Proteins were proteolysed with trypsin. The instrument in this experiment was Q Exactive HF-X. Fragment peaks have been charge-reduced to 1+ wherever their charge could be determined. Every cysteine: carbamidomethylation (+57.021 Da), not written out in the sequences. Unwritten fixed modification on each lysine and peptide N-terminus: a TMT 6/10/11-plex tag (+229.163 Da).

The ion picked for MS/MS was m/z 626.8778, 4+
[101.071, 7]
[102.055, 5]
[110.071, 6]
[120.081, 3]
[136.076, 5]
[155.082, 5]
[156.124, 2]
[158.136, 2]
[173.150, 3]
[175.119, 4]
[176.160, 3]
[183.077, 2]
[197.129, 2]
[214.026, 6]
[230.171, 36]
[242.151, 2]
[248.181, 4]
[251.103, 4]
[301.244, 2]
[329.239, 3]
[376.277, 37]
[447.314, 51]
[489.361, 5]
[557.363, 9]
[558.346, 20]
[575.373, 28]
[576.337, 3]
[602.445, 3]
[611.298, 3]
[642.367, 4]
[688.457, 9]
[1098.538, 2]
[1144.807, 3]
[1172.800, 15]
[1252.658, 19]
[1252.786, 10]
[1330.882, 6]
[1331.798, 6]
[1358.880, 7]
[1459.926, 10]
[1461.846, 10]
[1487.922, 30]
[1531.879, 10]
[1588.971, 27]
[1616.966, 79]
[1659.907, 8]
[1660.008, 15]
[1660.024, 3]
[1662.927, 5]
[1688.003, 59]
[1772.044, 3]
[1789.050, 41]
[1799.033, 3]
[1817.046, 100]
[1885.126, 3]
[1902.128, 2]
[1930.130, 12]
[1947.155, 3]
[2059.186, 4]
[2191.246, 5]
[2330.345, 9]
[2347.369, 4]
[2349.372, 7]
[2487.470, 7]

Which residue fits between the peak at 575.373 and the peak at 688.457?
Peak-to-peak difference 113.084; matches leucine or isoleucine (L/I), residue mass 113.084.

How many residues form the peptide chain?
The peptide has 13 residues.

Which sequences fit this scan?
VKKEWEEAELQAK
Probability correct: 99%

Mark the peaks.
y1 = 376.277, y2 = 447.314, y3 = 575.373, y4 = 688.457, b1 = 329.239, b4 = 1172.800, b5 = 1358.880, b6 = 1487.922, b7 = 1616.966, b8 = 1688.003, b9 = 1817.046, b10 = 1930.130, y3-H2O = 557.363, y3-NH3 = 558.346, b9-H2O = 1799.033, a1 = 301.244, a4 = 1144.807, a5 = 1330.882, a6 = 1459.926, a7 = 1588.971, a8 = 1660.008, a9 = 1789.050, a10 = 1902.128, internal LQ = 242.151, Q immonium = 101.071, E immonium = 102.055, cleaved tag = 230.171